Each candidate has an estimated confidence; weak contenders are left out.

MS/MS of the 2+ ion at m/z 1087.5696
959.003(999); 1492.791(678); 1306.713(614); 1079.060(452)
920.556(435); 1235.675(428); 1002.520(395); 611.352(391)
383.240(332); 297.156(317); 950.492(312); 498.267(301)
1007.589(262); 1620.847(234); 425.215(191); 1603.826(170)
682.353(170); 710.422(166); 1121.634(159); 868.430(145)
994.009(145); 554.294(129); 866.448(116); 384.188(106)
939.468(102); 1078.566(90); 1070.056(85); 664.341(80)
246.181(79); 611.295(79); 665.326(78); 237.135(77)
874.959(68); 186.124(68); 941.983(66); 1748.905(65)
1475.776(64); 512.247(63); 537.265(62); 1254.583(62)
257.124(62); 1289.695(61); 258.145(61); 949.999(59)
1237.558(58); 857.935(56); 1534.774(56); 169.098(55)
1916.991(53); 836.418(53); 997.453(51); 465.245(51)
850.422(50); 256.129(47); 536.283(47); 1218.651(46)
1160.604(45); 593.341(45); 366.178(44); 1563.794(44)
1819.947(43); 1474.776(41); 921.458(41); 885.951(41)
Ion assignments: y2 at 246.181; y3 at 383.240; y4 at 498.267; y5 at 611.352; y6 at 710.422; y8 at 920.556; y9 at 1007.589; y10 at 1121.634; y11 at 1235.675; y12 at 1306.713; y13 at 1492.791; y14 at 1620.847; y15 at 1748.905; y15²⁺ at 874.959; y16 at 1819.947; y17 at 1916.991; y17²⁺ at 959.003; y18²⁺ at 1002.520; b3 at 258.145; b6 at 554.294; b7 at 682.353; b8 at 868.430; b9 at 939.468; b12 at 1254.583; b15 at 1563.794; y5-H2O at 593.341; y11-NH3 at 1218.651; y12-NH3 at 1289.695; y13-H2O at 1474.776; y13-NH3 at 1475.776; y14-NH3 at 1603.826; y15-NH3²⁺ at 866.448; y17-H2O²⁺ at 949.999; y17-NH3²⁺ at 950.492; y18-NH3²⁺ at 994.009; b6-H2O at 536.283; b6-NH3 at 537.265; b7-H2O at 664.341; b7-NH3 at 665.326; b8-H2O at 850.422; b9-H2O at 921.458; b12-NH3 at 1237.558; precursor-H2O²⁺ at 1078.566; precursor-NH3²⁺ at 1079.060; int. PA at 169.098; int. HV at 237.135; int. SPA at 256.129; int. QQ at 257.124; int. PAQ at 297.156; int. LDH at 366.178; int. SPAQ at 384.188; int. PAQQ at 425.215; int. VLDH at 465.245; int. PAQQW at 611.295
Proposed sequence: GLSPAQQWANNSPLVLDHVK
Match confidence: very strong, 99%
Calculated mass: 2173.1280 Da
Error: -1.5 ppm
Source protein: Coatomer subunit alpha (alphaCOP, O77285)
Location: 923-942
Organism: Drosophila melanogaster
Neutral mass: 2173.125 Da
Order taken from the database: G1-L2, P13-L14, V19-K20

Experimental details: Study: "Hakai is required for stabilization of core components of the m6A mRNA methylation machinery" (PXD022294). The sample was prepared from Drosophila melanogaster. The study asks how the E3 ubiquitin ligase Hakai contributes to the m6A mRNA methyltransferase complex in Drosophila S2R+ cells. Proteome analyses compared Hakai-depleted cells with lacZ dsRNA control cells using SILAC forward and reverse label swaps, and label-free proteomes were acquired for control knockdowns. Sample conditions: strain: S2R+; material: cells; genotype: control knockdown (lacZ dsRNA). Digestion: trypsin. MS2 spectra: HCD, acquired on Q Exactive Plus.